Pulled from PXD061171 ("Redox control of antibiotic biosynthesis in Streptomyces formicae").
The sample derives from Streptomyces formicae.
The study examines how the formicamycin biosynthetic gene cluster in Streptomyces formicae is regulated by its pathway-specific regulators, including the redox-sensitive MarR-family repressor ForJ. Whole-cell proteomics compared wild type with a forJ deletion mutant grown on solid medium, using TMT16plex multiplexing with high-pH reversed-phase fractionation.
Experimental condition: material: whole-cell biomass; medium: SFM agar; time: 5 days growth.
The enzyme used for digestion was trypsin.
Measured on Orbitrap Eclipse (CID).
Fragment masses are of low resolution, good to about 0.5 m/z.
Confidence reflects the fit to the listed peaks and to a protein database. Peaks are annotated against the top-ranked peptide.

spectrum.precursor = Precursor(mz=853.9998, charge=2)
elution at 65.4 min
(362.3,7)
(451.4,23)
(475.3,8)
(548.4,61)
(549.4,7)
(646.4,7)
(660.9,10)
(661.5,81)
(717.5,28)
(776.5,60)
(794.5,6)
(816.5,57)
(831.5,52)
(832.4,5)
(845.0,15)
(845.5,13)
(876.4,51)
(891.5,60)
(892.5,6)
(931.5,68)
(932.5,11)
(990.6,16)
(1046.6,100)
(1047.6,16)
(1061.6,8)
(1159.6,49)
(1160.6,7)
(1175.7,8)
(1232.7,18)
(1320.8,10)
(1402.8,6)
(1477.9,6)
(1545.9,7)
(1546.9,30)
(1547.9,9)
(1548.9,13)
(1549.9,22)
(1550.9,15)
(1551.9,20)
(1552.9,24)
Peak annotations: [(1046.6, "b8"), (661.5, "y3"), (931.5, "b7"), (548.4, "y2"), (891.5, "y5"), (776.5, "y4"), (816.5, "b6"), (1159.6, "b9"), (717.5, "b5"), (451.4, "y1"), (1232.7, "y9"), (1047.6, "b8 M+1"), (990.6, "y6"), (845.0, "p-H2O²⁺"), (932.5, "b7 M+1"), (475.3, "b2"), (1175.7, "y8"), (1061.6, "y7"), (549.4, "y2 M+1"), (1160.6, "b9 M+1"), (646.4, "b4"), (362.3, "b1"), (892.5, "y5 M+1")]
First choice: (tmtpro)-GIGNAVN(deam)DLPK(tmtpro)
ID confidence: confident
Modified residues: a TMTpro tag on the N-terminus, deamidation on N7 and a TMTpro tag on K11 | Theoretical neutral mass: 1705.9860 Da | Mass error: -0.5 ppm | Bonds covered: 10 of 10 | Order not fixed by the main ion series: none